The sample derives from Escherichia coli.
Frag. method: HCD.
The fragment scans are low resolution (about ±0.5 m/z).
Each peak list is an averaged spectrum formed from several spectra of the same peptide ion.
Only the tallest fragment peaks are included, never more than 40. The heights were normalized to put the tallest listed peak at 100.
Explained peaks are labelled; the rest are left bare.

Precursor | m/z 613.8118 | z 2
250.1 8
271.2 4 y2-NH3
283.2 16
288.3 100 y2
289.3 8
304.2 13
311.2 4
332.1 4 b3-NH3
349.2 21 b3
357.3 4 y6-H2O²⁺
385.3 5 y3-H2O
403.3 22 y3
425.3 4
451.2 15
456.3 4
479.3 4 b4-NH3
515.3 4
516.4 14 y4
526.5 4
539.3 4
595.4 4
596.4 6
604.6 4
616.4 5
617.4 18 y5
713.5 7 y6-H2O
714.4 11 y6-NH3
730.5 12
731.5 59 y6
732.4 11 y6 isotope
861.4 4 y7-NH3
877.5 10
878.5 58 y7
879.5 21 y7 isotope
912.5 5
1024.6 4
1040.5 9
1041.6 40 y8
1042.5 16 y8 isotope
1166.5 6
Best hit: ANYFNTLN[Deamidated]LR
Match confidence: 0.99
Calculated monoisotopic mass: 1225.6091 Da; Matched intensity: 74%; Bonds covered: 7 of 9; Protein match: Ketol-acid reductoisomerase (NADP(+)) (ilvC, P05793); Residues: 2-11; Protein's organism: Escherichia coli